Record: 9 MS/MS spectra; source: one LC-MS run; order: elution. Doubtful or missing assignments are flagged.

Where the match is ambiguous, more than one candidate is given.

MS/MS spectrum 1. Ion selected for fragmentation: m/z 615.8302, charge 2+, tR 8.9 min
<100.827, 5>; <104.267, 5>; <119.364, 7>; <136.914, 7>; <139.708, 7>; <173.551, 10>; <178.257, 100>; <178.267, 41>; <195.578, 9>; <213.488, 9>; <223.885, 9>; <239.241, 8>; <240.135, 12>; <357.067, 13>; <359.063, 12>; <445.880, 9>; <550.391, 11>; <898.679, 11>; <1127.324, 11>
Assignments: none made
Possible identities: not identified
Precursor neutral mass: 1229.646 Da

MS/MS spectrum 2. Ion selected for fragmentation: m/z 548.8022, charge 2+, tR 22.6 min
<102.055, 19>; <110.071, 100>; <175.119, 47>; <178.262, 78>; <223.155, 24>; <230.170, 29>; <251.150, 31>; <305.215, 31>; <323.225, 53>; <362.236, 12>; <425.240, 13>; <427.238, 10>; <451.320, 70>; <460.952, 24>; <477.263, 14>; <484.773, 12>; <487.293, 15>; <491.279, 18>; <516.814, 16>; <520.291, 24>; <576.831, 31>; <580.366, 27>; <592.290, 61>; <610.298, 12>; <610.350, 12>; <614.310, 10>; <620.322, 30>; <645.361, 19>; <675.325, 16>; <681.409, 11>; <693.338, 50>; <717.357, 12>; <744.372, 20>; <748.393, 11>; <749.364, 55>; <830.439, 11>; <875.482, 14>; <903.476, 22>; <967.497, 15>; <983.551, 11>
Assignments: none made
Possible identities: unknown
Precursor neutral mass: 1095.590 Da

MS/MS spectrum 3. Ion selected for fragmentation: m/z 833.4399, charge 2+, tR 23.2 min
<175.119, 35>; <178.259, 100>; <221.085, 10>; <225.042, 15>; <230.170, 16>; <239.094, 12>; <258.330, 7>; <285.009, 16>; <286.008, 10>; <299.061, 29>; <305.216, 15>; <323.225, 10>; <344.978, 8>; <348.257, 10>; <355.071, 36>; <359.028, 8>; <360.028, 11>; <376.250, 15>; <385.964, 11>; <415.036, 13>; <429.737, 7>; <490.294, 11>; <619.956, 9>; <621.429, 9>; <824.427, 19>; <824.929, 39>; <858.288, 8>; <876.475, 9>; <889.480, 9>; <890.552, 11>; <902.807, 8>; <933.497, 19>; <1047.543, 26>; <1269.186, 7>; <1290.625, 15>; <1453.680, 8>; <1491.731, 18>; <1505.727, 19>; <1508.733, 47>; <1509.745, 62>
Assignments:
- 175.119: y1
- 889.480: y9
- 1047.543: y11
- 1290.625: y13
- 376.250: b1
- 490.294: b2
- 876.475: b6
- 933.497: b7
- 348.257: a1
- 824.427: prec-H2O^2
- 824.929: prec-NH3^2
- 305.216: whole tag
Possible identities:
* [+304.2071]-ANEGTVGVSAATER | very likely
Theoretical neutral mass: 1664.8654 Da; Precursor neutral mass: 1664.865 Da

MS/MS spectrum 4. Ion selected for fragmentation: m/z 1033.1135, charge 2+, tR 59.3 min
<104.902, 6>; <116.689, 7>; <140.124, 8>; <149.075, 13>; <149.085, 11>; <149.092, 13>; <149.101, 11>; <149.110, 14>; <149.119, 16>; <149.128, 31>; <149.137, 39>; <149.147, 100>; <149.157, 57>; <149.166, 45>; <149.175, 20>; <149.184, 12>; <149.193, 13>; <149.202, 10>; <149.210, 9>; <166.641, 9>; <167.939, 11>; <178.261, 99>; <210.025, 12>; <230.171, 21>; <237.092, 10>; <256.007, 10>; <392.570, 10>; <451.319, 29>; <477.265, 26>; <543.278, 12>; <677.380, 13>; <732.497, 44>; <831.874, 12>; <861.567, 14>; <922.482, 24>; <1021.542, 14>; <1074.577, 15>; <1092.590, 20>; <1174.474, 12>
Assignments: none made
Possible identities: no reliable match
Precursor neutral mass: 2064.212 Da

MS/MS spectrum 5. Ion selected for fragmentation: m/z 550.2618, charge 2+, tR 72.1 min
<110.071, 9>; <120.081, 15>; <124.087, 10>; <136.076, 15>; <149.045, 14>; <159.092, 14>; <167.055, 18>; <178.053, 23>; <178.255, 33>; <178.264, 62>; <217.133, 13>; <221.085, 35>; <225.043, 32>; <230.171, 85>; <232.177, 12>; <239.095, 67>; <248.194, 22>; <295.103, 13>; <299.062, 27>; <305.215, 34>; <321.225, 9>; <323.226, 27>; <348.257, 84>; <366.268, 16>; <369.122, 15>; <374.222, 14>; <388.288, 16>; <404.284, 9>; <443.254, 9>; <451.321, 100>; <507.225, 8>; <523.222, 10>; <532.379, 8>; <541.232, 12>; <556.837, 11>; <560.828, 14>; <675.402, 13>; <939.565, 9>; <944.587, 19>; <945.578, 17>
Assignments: none made
Possible identities: no peptide assigned
Precursor neutral mass: 1098.509 Da

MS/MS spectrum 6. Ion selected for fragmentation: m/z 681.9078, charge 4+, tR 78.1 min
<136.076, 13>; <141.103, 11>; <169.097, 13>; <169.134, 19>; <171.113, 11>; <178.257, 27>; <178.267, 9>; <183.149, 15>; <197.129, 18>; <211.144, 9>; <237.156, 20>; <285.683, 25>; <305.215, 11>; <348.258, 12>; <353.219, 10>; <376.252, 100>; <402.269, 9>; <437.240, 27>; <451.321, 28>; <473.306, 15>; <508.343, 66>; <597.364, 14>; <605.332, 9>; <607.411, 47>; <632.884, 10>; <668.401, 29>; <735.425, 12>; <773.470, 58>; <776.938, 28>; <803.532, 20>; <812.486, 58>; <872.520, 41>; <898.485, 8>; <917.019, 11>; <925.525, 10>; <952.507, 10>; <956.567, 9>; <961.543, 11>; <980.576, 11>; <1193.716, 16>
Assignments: none made
Possible identities: unassigned
Precursor neutral mass: 2723.602 Da

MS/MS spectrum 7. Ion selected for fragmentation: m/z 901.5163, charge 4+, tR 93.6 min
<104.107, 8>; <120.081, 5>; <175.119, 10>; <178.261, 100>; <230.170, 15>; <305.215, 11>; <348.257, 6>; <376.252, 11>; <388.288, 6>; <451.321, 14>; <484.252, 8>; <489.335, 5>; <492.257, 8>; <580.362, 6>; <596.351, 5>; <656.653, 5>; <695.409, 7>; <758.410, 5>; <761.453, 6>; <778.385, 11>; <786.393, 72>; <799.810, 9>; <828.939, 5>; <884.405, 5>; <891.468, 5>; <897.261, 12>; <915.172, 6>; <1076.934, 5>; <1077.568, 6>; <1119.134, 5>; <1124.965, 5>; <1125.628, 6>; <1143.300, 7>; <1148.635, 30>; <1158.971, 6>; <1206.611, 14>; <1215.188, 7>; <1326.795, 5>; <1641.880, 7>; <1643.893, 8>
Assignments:
- 175.119: y1
- 492.257: y4
- 778.385: y7
- 891.468: y8
- 1077.568: y10
- 1206.611: y11
- 915.172: y19^3
- 376.252: b1
- 489.335: b2
- 761.453: b5
- 799.810: b14^3
- 348.257: a1
- 897.261: prec-NH3^4
- 305.215: whole tag
Possible identities:
* [+304.2071]-AISQGVESVK[+304.2071]K[+304.2071]ELDESVLGQTGPYR | very likely
Theoretical neutral mass: 3602.0137 Da; Taxon: Mus musculus; Precursor neutral mass: 3602.036 Da

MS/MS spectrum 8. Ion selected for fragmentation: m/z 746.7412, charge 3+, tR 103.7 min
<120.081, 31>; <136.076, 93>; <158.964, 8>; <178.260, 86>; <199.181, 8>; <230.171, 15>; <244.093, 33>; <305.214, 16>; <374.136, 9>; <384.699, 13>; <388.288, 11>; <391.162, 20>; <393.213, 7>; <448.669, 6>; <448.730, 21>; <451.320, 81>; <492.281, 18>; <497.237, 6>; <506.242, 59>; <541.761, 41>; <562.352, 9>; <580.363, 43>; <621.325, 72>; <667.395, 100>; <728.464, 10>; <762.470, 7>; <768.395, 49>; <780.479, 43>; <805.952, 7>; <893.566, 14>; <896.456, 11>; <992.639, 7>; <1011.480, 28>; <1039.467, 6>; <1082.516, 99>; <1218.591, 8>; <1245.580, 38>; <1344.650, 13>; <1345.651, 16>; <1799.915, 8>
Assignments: none made
Possible identities: none found
Precursor neutral mass: 2237.202 Da

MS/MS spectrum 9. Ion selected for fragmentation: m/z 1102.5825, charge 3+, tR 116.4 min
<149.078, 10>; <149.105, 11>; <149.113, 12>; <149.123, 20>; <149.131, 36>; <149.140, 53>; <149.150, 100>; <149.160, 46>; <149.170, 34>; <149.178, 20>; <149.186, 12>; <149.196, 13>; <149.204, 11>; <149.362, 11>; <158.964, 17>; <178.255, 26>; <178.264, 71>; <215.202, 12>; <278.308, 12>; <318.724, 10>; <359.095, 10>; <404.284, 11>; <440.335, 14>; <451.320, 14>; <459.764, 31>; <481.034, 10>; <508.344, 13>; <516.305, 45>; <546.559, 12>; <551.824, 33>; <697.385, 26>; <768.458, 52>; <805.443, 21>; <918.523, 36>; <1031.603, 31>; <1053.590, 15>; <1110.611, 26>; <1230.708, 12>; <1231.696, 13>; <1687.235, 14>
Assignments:
- 451.320: y1
- 508.344: y2
- 768.458: y4
- 1053.590: y7
- 1110.611: y8
- 404.284: b1
- 805.443: b5
- 918.523: b6
- 1031.603: b7
- 1230.708: b9
Possible identities:
* [+304.2071]-VTNGELLAQYMAEAASELGPSTPYGK[+304.2071] | very likely
Theoretical neutral mass: 3304.7146 Da; Taxon: Mus musculus; Precursor neutral mass: 3304.726 Da

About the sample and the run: The sample was prepared from Mus musculus. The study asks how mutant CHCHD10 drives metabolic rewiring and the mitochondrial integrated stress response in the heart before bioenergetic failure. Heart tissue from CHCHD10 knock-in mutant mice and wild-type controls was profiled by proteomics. Experimental condition: material: heart. Digestion enzyme: trypsin. Precursors were fragmented using HCD; instrument: Orbitrap Fusion Lumos.